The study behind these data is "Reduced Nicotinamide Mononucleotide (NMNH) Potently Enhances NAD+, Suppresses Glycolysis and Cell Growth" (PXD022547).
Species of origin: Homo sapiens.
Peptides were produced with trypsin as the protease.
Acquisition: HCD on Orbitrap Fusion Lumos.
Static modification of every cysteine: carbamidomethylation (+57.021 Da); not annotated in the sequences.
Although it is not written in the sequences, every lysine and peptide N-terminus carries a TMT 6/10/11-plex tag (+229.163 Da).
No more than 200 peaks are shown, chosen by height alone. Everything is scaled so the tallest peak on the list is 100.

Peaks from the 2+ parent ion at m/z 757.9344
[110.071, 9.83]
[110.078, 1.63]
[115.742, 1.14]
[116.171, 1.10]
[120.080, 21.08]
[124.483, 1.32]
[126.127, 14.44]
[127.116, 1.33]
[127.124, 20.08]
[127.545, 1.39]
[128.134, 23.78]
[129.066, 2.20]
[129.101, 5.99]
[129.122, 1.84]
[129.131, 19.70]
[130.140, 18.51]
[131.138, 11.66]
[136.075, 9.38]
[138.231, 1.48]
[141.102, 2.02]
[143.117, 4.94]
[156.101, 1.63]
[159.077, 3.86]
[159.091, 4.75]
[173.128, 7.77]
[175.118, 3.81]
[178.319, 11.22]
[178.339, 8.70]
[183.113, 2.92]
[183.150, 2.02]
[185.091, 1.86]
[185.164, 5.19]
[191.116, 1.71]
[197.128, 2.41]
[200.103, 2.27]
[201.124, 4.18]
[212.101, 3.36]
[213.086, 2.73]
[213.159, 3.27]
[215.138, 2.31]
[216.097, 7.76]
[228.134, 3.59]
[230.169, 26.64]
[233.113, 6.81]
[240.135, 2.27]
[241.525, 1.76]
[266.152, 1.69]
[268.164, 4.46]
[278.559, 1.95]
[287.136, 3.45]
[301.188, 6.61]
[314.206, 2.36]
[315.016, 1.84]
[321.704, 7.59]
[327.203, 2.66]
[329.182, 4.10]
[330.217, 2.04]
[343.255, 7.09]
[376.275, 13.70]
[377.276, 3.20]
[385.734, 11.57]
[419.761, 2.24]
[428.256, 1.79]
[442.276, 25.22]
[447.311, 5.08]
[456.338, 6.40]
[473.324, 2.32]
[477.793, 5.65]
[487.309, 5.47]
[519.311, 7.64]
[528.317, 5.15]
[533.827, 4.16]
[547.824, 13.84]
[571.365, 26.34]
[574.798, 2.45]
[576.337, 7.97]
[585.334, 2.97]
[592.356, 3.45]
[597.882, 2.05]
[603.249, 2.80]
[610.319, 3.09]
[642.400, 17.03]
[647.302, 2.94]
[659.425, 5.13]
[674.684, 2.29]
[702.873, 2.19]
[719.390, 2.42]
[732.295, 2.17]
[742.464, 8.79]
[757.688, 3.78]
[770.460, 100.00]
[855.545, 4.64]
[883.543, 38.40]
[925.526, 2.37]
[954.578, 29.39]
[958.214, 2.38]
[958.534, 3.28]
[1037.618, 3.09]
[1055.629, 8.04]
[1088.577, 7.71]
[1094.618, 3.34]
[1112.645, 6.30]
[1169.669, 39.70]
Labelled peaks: tag reporter = 126.13, tag reporter = 127.12, tag reporter = 128.13, tag reporter = 129.13, tag reporter = 130.14, tag reporter = 131.14, internal TG = 159.08, internal IV-CO = 185.16, internal AQ = 200.10, internal IV = 213.16, internal TGG = 216.10, internal GGI = 228.13, intact tag = 230.17, y2 = 233.11, internal ATGG = 287.14, internal GGIV = 327.20, internal TGGI = 329.18, b1 = 343.26, b2 = 456.34, b3 = 571.37, b4 = 642.40, a5 = 742.46, b5 = 770.46, a6 = 855.55, b6 = 883.54, b7 = 954.58, b8-H2O = 1037.62, b8 = 1055.63, b9 = 1112.65, b10 = 1169.67
Suggested sequence: LLDAQLATGGIVD
ID confidence: confident
Calculated mass: 1513.8555 Da
Share of listed intensity explained: 59%
From protein: Plectin (PLEC, Q15149)
Position in protein: 3936-3948
Organism: Homo sapiens
Residues whose order the peaks leave open: V12-D13